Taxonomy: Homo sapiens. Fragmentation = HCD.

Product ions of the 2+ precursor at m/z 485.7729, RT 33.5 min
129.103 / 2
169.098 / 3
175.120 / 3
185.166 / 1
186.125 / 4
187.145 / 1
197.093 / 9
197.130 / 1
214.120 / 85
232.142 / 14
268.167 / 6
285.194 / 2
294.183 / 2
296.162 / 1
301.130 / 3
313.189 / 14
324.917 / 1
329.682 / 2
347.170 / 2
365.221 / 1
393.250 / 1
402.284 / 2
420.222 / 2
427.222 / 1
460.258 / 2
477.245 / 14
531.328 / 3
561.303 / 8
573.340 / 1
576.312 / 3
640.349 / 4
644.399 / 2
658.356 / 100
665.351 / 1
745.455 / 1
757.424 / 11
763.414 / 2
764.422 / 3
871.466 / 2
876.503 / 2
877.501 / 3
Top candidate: VNVPTLDGR - 0.99
Precursor mass error: +7.1 ppm | Share of listed intensity explained: 81% | Protein match: DnaJ homolog subfamily B member 1 (DNAJB1, P25685) | Taxon: Homo sapiens | Order not fixed by the main ion series: none
Fragment matches: 658.356 y6 | 214.120 b2 | 313.189 b3 | 232.142 y2 | 757.424 y7 | 197.093 b2-NH3 | 561.303 y5 | 186.125 a2 | 640.349 y6-H2O | 175.120 y1 | 871.466 y8 | 329.682 y6²⁺ | 285.194 a3 | 460.258 y4 | 347.170 y3 | 427.222 int. PTLD | 197.130 int. VP | 296.162 b3-NH3